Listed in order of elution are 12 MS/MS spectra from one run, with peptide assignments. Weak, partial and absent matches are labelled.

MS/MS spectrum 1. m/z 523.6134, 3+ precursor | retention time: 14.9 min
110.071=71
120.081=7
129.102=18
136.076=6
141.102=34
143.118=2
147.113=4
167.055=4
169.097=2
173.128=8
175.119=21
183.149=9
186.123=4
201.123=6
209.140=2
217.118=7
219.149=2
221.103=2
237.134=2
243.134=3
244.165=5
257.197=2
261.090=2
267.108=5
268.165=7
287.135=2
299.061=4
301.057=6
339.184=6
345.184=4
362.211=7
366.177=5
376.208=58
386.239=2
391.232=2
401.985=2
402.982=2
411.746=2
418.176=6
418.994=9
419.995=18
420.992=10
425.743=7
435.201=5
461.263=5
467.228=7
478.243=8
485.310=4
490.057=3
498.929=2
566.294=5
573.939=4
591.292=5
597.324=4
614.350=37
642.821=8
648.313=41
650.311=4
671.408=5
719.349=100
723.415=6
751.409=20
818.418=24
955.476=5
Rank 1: K[+57.0215]VTVEHVAGGVMER
How sure: 45%
Competing matches: [+57.0215]-KVTVEHVAGGVMER (40%)
Positional isomers that this scan does not fully resolve.
Peak annotations (best match):
- 110.07: imm(H)
- 173.13: int VT-28
- 175.12: y1
- 201.12: int VT
- 209.14: int HV-28
- 237.13: int HV
- 257.20: a2
- 261.09: int ME
- 267.11: int EH
- 268.17: b2-17
- 287.14: y2-17
- 366.18: int VEH
- 376.21: b6(2+)
- 386.24: b3
- 418.18: y3-17
- 425.74: b7(2+)
- 435.20: y3
- 461.26: b8(2+)
- 467.23: int TVEH
- 478.24: y9(2+)
- 485.31: b4
- 591.29: y5
- 597.32: b5-17
- 614.35: b5
- 642.82: y12(2+)
- 648.31: y6
- 719.35: y7
- 723.42: a6
- 751.41: b6
- 818.42: y8
- 955.48: y9

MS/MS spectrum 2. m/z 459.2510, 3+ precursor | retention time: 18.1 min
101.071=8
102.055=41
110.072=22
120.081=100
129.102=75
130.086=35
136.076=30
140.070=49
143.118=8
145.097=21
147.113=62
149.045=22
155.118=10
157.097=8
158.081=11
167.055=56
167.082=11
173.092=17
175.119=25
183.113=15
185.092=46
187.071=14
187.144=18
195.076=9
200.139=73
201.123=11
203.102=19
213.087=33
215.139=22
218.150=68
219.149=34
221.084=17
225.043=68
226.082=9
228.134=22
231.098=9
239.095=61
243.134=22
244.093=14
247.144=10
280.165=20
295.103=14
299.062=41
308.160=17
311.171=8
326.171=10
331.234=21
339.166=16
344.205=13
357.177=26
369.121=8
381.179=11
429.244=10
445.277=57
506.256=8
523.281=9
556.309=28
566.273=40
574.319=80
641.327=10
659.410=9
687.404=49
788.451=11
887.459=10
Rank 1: NLTADAEALKAEK selected as M+2
How sure: 85%
Competing matches: something else (15%)
Peak annotations:
- 102.06: imm(E)
- 129.10: y1-18
- 130.09: y1-17
- 147.11: y1
- 200.14: a2
- 228.13: b2
- 311.17: b3-18
- 523.28: y10(2+)
- 659.41: y6
- 788.45: y7

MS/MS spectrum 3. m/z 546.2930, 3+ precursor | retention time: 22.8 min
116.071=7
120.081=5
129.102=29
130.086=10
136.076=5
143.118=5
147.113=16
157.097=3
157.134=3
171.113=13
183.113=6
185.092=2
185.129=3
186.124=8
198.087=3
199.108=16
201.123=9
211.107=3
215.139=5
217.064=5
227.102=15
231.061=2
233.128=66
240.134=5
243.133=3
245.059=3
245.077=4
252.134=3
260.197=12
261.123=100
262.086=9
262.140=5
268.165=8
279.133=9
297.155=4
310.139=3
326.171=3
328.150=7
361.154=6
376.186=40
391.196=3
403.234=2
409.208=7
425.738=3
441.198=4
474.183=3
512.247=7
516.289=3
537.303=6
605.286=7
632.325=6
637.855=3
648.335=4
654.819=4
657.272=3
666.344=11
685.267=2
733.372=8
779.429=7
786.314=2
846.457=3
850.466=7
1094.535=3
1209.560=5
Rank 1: M[+15.9949]NVLEGKLTGAEDIK selected as M+3
How sure: 90%
Peak annotations:
- 129.10: y1-18
- 130.09: y1-17
- 147.11: y1
- 198.09: b2-64
- 245.06: b2-17
- 260.20: y2
- 262.09: b2
- 297.16: b3-64
- 361.15: b3
- 516.29: y10(2+)
- 632.33: y6
- 733.37: y7
- 846.46: y8

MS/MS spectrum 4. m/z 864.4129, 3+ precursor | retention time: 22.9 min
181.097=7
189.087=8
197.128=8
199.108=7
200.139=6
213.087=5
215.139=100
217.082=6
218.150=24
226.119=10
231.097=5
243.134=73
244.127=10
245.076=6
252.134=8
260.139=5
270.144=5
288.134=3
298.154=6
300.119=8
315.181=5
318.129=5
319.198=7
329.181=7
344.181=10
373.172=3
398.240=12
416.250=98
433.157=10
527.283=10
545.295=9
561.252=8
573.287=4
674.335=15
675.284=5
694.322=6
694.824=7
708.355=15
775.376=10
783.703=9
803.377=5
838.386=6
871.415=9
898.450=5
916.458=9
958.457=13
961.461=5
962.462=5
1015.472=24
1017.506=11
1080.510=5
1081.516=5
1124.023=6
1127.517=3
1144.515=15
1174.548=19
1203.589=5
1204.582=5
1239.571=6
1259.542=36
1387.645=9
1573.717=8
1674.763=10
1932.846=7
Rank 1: LETSEDKITWKDEGSYYEPTAK selected as M+1
How sure: 99%
Peak annotations:
- 181.10: int PT-18
- 189.09: int TS
- 199.11: int PT
- 200.14: y2-18
- 213.09: int ET-18
- 215.14: a2
- 217.08: int SE
- 218.15: y2
- 231.10: int ET
- 243.13: b2
- 244.13: int DK
- 245.08: int ED
- 252.13: int PTA-18
- 260.14: int TW-28
- 270.14: int PTA
- 288.13: int TW
- 300.12: int ETS-18
- 315.18: int WK
- 318.13: int ETS
- 319.20: y3
- 344.18: b3
- 373.17: int EDK
- 398.24: y4-18
- 416.25: y4
- 433.16: int TSED
- 527.28: y5-18
- 545.30: y5
- 675.28: b6
- 694.32: y12(2+)
- 694.82: y12(2+) M+1
- 708.36: y6
- 803.38: b7
- 871.42: y7
- 898.45: b8-18
- 916.46: b8
- 958.46: y8
- 1015.47: y9
- 1017.51: b9
- 1080.51: y18(2+)
- 1124.02: y19(2+)
- 1127.52: b19-18(2+)
- 1144.52: y10
- 1174.55: y20(2+)
- 1203.59: b10
- 1204.58: b10 M+1
- 1259.54: y11
- 1387.65: y12
- 1573.72: y13
- 1674.76: y14

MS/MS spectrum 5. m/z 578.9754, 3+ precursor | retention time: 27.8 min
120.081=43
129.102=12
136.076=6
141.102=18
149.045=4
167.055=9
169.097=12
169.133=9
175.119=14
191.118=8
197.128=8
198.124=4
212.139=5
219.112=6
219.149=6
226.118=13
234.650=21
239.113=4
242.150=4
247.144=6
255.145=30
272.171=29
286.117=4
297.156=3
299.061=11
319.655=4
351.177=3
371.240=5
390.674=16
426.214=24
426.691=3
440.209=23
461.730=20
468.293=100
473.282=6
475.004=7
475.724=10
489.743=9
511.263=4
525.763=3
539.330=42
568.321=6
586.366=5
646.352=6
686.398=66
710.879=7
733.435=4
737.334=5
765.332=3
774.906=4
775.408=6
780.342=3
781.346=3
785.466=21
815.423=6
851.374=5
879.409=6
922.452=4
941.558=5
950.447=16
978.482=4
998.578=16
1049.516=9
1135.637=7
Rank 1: APQW[+15.9949]THGGVVFAPVPR
How sure: 75%
Competing matches: something else (25%)
Peak annotations:
- 120.08: imm(F)
- 141.10: a2
- 169.10: b2
- 169.13: int PV-28
- 175.12: y1
- 191.12: int FA-28
- 197.13: int PV
- 198.12: int PQ-28
- 219.11: int FA
- 219.15: int VF-28
- 226.12: int PQ
- 234.65: y4(2+)
- 239.11: int TH
- 247.14: int VF
- 255.15: y2-17
- 272.17: y2
- 297.16: b3
- 351.18: int HGGV
- 371.24: y3
- 468.29: y4
- 475.72: b9(2+)
- 539.33: y5
- 568.32: y11(2+)
- 686.40: y6
- 710.88: y13-18(2+)
- 737.33: b6
- 774.91: y14-18(2+)
- 775.41: y14-18(2+) M+1
- 785.47: y7
- 851.37: b8
- 922.45: a9
- 941.56: y9
- 950.45: b9
- 998.58: y10
- 1049.52: b10
- 1135.64: y11

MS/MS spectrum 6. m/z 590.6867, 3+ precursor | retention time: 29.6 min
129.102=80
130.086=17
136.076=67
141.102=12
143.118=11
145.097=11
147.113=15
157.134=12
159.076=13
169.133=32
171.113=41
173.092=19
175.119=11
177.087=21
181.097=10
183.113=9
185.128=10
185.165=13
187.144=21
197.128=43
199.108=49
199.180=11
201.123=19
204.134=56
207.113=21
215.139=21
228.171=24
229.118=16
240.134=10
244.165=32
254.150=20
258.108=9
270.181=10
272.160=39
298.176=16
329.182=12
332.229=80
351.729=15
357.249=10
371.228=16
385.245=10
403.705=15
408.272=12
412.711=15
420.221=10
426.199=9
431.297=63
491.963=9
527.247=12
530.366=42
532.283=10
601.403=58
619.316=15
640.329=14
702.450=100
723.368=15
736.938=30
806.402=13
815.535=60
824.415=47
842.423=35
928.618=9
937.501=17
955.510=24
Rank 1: VPTPTGSTTILTAVVK[+57.0215]K
How sure: 70%
Competing matches: something else (30%)
Peak annotations:
- 129.10: y1-18
- 130.09: y1-17
- 143.12: int AV-28
- 145.10: int TA-28
- 147.11: y1
- 159.08: int TG
- 169.13: a2
- 171.11: int AV
- 173.09: int TA
- 181.10: int PT-18
- 187.14: int TI-28
- 197.13: b2
- 199.11: int PT
- 215.14: int TI
- 254.15: int TAV-18
- 270.18: a3
- 272.16: int TAV
- 298.18: b3
- 332.23: y2
- 351.73: y6(2+)
- 371.23: int TAVV
- 385.25: int LTAV
- 408.27: y7(2+)
- 431.30: y3
- 530.37: y4
- 601.40: y5
- 640.33: b7
- 702.45: y6
- 723.37: b8-18
- 736.94: y14(2+)
- 815.54: y7
- 824.42: b9-18
- 842.42: b9
- 928.62: y8
- 937.50: b10-18
- 955.51: b10

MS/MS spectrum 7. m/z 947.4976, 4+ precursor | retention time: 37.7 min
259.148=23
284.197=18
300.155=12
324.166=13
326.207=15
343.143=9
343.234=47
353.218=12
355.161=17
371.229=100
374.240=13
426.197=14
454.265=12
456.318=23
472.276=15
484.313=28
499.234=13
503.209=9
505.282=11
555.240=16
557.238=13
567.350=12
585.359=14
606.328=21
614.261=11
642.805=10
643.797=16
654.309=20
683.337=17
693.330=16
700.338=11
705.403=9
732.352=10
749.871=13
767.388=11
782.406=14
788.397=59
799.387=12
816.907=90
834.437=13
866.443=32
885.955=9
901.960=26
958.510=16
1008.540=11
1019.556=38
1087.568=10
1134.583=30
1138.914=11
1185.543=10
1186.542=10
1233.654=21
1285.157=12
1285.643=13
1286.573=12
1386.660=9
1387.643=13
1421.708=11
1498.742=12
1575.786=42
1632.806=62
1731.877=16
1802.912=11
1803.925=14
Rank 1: SGIILTSSAQEKPQEAEVIAVGPGGMVDGKEVTMQVK selected as M+3
How sure: 90%
Competing matches: SGIILTSSAQEKPQ[+0.9840]EAEVIAVGPGGMVDGKEVTMQVK selected as M+2 (5%)
Deamidation and a 13C precursor both add about 1 Da.
Peak annotations (best match):
- 284.20: int GII
- 300.16: int AEV
- 343.14: int PGGM
- 343.23: a4
- 353.22: b4-18
- 355.16: int PQE
- 371.23: b4
- 374.24: y3
- 426.20: int PQEA
- 456.32: a5
- 484.31: b5
- 505.28: y4
- 555.24: int PQEAE
- 557.24: int PGGMVD
- 567.35: b6-18
- 585.36: b6
- 606.33: y5
- 654.31: int PQEAEV
- 705.40: y6
- 788.40: y15(2+)
- 816.91: y16(2+)
- 834.44: y7
- 866.44: y17(2+)
- 901.96: y18(2+)
- 1019.56: y9
- 1087.57: b11
- 1134.58: y10
- 1233.65: y11
- 1285.16: y25(2+)
- 1421.71: y13
- 1575.79: y15
- 1632.81: y16
- 1731.88: y17
- 1802.91: y18
- 1803.93: y18 M+1

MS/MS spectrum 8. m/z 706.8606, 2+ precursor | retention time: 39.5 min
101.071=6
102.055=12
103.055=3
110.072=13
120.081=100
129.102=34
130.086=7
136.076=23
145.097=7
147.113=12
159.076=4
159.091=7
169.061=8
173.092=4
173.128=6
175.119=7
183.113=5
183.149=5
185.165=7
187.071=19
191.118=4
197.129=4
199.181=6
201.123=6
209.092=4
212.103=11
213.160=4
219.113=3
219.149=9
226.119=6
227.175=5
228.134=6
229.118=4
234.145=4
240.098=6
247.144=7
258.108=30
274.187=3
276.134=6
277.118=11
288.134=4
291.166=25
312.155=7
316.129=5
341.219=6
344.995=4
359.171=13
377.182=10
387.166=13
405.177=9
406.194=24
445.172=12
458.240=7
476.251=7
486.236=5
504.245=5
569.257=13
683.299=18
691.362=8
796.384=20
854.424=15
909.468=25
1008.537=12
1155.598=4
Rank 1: EGAFVIINYN[+0.9840]GSK
How sure: 99%
Peak annotations:
- 102.06: a1
- 120.08: imm(F)
- 129.10: y1-18
- 130.09: y1-17
- 136.08: imm(Y)
- 147.11: y1
- 159.08: a2
- 169.06: b2-18
- 185.17: int VI-28
- 187.07: b2
- 191.12: int AF-28
- 199.18: int II-28
- 213.16: int VI
- 219.11: int AF
- 219.15: int FV-28
- 227.18: int II
- 228.13: int IN
- 234.15: y2
- 240.10: b3-18
- 247.14: int FV
- 258.11: b3
- 276.13: int GAF
- 291.17: y3
- 341.22: int IIN
- 377.18: a4
- 387.17: b4-18
- 405.18: b4
- 406.19: y4
- 476.25: a5
- 486.24: b5-18
- 504.25: b5
- 569.26: y5
- 683.30: y6
- 796.38: y7
- 909.47: y8
- 1008.54: y9
- 1155.60: y10

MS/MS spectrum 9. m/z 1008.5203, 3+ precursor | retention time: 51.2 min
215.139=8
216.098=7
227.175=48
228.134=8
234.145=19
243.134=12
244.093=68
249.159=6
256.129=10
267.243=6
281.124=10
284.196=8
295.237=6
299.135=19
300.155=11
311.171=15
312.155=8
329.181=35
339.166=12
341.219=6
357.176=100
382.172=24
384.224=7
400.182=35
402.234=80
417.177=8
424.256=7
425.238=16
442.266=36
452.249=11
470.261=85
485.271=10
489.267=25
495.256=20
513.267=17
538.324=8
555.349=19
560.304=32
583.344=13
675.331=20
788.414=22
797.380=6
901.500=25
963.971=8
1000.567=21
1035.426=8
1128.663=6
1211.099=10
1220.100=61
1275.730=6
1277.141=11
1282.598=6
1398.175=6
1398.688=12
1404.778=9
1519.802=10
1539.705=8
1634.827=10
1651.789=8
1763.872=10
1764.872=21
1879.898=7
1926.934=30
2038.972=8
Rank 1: IIGGEIPSNTIYEDDEFKVILDASPASK selected as M+2
How sure: 99%
Peak annotations:
- 215.14: int TI
- 216.10: int NT
- 227.18: b2
- 228.13: int IGG
- 234.15: y2
- 243.13: int EI
- 244.09: int GGE
- 256.13: int ASP
- 281.12: int PSN-18
- 284.20: b3
- 299.14: int PSN
- 300.16: int GEI
- 311.17: int NTI-18
- 329.18: int NTI
- 341.22: b4
- 357.18: int IGGE
- 384.22: y4-18
- 400.18: int PSNT
- 402.23: y4
- 442.27: a5
- 452.25: b5-18
- 470.26: b5
- 489.27: y5
- 513.27: int PSNTI
- 555.35: a6
- 560.30: y6
- 583.34: b6
- 675.33: y7
- 788.41: y8
- 901.50: y9
- 963.97: y17(2+)
- 1000.57: y10
- 1128.66: y11
- 1211.10: y22-18(2+)
- 1220.10: y22(2+)
- 1275.73: y12
- 1398.18: y26(2+)
- 1398.69: y26(2+) M+1
- 1404.78: y13
- 1519.80: y14
- 1634.83: y15
- 1763.87: y16
- 1764.87: y16 M+1
- 1926.93: y17

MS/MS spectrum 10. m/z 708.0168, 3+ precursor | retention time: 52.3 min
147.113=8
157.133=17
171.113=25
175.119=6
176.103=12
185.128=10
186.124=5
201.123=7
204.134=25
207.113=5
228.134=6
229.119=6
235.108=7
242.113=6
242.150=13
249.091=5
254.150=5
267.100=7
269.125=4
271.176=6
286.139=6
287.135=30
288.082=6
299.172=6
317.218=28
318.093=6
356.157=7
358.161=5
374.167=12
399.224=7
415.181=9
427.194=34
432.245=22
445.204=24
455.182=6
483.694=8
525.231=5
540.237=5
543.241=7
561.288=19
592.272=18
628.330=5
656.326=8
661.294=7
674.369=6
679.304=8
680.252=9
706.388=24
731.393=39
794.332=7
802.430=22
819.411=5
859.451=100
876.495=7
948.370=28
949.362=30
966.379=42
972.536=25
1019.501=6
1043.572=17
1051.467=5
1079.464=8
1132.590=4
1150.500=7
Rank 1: [+57.0215]-TQSAFSDDGLAIGAGLEDLGK
How sure: 75%
Competing matches: something else (25%)
Peak annotations:
- 147.11: y1
- 157.13: int LA-28
- 171.11: int GL
- 185.13: int LA
- 186.12: y2-18
- 201.12: int DL-28
- 204.13: y2
- 207.11: int FS-28
- 229.12: int DL
- 235.11: int FS
- 242.15: int GLA
- 269.13: b2-18
- 286.14: int DGL
- 287.14: b2
- 288.08: int DDG
- 299.17: int IGAG
- 317.22: y3
- 318.09: int SDD
- 356.16: b3-18
- 358.16: int LED
- 374.17: b3
- 415.18: int GLED
- 427.19: b4-18
- 432.25: y4
- 445.20: b4
- 561.29: y5
- 592.27: b5
- 661.29: b6-18
- 674.37: y6
- 679.30: b6
- 731.39: y7
- 794.33: b7
- 802.43: y8
- 859.45: y9
- 948.37: b9-18
- 966.38: b9
- 972.54: y10
- 1043.57: y11
- 1051.47: a10
- 1079.46: b10
- 1150.50: b11

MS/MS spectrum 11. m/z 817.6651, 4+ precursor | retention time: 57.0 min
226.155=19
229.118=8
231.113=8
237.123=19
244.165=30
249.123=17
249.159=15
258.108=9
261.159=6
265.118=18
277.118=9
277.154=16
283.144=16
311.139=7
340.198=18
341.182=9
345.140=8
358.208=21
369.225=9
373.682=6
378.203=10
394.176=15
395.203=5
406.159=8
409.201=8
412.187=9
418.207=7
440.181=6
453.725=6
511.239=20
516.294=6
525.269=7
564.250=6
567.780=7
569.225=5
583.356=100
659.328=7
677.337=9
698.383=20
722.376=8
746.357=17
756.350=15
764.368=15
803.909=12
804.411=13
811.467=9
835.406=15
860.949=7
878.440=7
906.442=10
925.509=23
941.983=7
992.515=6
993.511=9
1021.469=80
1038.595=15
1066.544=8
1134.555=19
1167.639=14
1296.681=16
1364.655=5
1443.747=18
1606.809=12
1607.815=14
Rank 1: AGHPGGSLSAADIFTYLYFEELNIDPKNPK selected as M+3
How sure: 99%
Peak annotations:
- 226.16: y2-18
- 229.12: int DI
- 231.11: int FT-18
- 237.12: int TY-28
- 244.17: y2
- 249.12: int FT
- 249.16: int YL-28
- 258.11: int AAD
- 261.16: int IF
- 265.12: int TY
- 277.12: int FE
- 277.15: int YL
- 283.14: int YF-28
- 311.14: int YF
- 340.20: y3-18
- 341.18: y3-17
- 345.14: int SAAD
- 358.21: y3
- 373.68: b9-18(2+)
- 378.20: int TYL
- 394.18: int FTY-18
- 406.16: int FEE
- 409.20: b10-18(2+)
- 412.19: int FTY
- 418.21: b10(2+)
- 440.18: int YFE
- 453.73: b11(2+)
- 511.24: b12(2+)
- 525.27: int IFTY
- 564.25: b7
- 567.78: b13(2+)
- 569.23: int YFEE
- 583.36: y5
- 659.33: b8-18
- 677.34: b8
- 698.38: y6
- 722.38: y12(2+)
- 746.36: b9-18
- 764.37: b9
- 803.91: y13(2+)
- 804.41: y13(2+) M+1
- 811.47: y7
- 835.41: b10
- 906.44: b11
- 925.51: y8
- 941.98: y15(2+)
- 992.52: y16(2+)
- 1021.47: b12
- 1038.60: y9
- 1134.56: b13
- 1167.64: y10
- 1296.68: y11
- 1364.66: b15-18
- 1443.75: y12
- 1606.81: y13
- 1607.82: y13 M+1

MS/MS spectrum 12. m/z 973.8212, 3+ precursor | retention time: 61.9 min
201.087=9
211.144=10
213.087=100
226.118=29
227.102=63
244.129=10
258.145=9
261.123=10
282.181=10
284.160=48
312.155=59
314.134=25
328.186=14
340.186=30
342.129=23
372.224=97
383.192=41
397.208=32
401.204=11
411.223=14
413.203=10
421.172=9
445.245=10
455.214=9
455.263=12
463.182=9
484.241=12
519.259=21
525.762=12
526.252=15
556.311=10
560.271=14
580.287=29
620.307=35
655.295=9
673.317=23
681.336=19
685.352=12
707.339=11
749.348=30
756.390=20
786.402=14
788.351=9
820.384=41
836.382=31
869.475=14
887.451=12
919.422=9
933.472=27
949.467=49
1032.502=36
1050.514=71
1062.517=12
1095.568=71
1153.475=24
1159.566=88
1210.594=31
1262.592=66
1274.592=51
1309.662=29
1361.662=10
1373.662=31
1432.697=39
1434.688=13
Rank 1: YPIADFEITPDVAIVDPELAETM[+15.9949]PQK selected as M+1
How sure: 98%
Peak annotations:
- 201.09: int AE
- 211.14: int PI
- 213.09: int PD
- 226.12: int PQ
- 227.10: int PE
- 258.15: y2-17
- 261.12: b2
- 282.18: int PIA
- 312.16: int PDV
- 314.13: int TPD
- 328.19: int IVD
- 340.19: int PEL
- 342.13: int DPE
- 372.22: y3
- 383.19: int PDVA
- 397.21: int PIAD
- 411.22: int PELA
- 413.20: int TPDV
- 445.25: b4
- 455.21: int DPEL
- 455.26: y4-64
- 463.18: int ADFE
- 519.26: y4
- 556.31: y5-64
- 560.27: b5
- 580.29: y10(2+)
- 620.31: y5
- 673.32: int PIADFE
- 685.35: y6-64
- 707.34: b6
- 749.35: y6
- 756.39: y7-64
- 820.38: y7
- 836.38: b7
- 869.48: y8-64
- 933.47: y8
- 949.47: b8
- 1032.50: b9-18
- 1050.51: b9
- 1062.52: y9
- 1095.57: y10-64
- 1159.57: y10
- 1210.59: y11-64
- 1262.59: b11
- 1274.59: y11
- 1309.66: y12-64
- 1361.66: b12
- 1373.66: y12
- 1432.70: b13

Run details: Species sampled: Roseburia intestinalis L1-82. Sample details: strain: L1-82; genome: PRJNA30005; medium: YCFA with 0.5% acetylated galactoglucomannan; time: mid-exponential phase. Peptides were produced with trypsin as the protease. For these measurements the instrument was Q Exactive and fragmentation was done by HCD.